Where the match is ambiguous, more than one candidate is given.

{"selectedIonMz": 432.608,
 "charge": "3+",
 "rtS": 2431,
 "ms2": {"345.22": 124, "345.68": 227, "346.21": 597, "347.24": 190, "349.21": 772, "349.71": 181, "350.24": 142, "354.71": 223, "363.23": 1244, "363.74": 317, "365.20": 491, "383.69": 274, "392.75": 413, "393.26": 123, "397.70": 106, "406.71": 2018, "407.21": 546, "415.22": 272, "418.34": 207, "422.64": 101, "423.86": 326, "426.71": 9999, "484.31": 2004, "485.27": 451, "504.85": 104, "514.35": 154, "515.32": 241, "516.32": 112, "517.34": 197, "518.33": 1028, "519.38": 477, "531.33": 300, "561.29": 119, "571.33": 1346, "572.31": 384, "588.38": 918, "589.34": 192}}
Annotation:
- 484.31: y4
- 571.33: y5
- 418.34: b1
- 531.33: b2
- 588.38: b3
- 363.23: b4 2+
- 406.71: b5 2+
- 426.71: precursor-H2O 3+
- 485.27: y4 iso1
- 572.31: y5 iso1
- 589.34: b3 iso1
Assignment: [TMTpro]-LLGHSPVLR
Estimated probability: 0.99
Modifications: a TMTpro tag on the N-terminus; Intensity explained: 71%; Backbone bonds with an ion: 5 of 8; Taxon: Homo sapiens; Observed mass: 1294.802 Da; Order not shown by the fragments: P6-R9

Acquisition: Sample: Homo sapiens. Sample conditions: strain: Ramos; material: cells; extract: streptavidin enrichment of probe-labelled proteins (protein-directed ABPP); method: TMT multiplex, MS3, Orbitrap; multiplexed conditions: DMSO or competitors FWG-1A, FWG-1B, FWG-2A, FWG-2B (50 µM, 3 h) followed by alkyne probes FWG-3A, FWG-3B, FWG-4A, FWG-4B (10 µM, 1 h); fraction: 10. Digestion protease: trypsin. Which fragmentation method? CID. Fragments were measured at unit resolution, so match them within 0.5 m/z.